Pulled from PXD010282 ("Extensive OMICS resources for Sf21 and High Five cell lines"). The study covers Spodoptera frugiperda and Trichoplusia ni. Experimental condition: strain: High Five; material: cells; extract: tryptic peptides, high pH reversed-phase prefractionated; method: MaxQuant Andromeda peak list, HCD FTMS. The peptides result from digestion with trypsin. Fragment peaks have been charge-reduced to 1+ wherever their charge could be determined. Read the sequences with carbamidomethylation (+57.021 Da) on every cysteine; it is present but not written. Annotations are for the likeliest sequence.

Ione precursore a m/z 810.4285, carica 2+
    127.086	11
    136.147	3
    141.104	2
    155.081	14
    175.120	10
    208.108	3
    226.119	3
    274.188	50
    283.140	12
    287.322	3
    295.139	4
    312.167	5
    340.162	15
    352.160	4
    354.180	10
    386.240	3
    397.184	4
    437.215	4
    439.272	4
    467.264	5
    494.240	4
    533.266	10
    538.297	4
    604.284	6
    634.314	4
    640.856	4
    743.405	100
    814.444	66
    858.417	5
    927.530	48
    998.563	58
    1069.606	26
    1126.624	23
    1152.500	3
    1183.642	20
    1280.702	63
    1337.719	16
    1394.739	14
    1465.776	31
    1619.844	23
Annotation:
- 175.120: y1 +R
- 274.188: y2 +V
- 533.266: y5 +GSD
- 743.405: y7 +PI
- 814.444: y8 +A
- 927.530: y9 +L
- 998.563: y10 +A
- 1069.606: y11 +A
- 1126.624: y12 +G
- 1183.642: y13 +G
- 1280.702: y14 +P
- 640.856: y14^2+
- 1337.719: y15 +G
- 1394.739: y16 +G
- 1465.776: y17 +A
- 155.081: b2 +GP
- 226.119: b3 +A
- 283.140: b4 +G
- 340.162: b5 +G
- 437.215: b6 +P
- 494.240: b7 +G
- 208.108: b3-H2O
- 604.284: b9-H2O
- 127.086: a2
- 312.167: a5
- 1619.844: precursor
- 354.180: int(PGGAA)
- 467.264: int(PGGAAL)
ID: GPAGGPGGAALAPIGSDVR [99%]
Theoretical neutral mass: 1618.8427 Da
Precursor mass error: -0.2 ppm
Share of listed intensity explained: 94%
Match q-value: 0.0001
Protein's organism: Trichoplusia ni
Observed mass: 1618.842 Da
Stretches of unproven order: G1-P2, P13-I14, G15-D17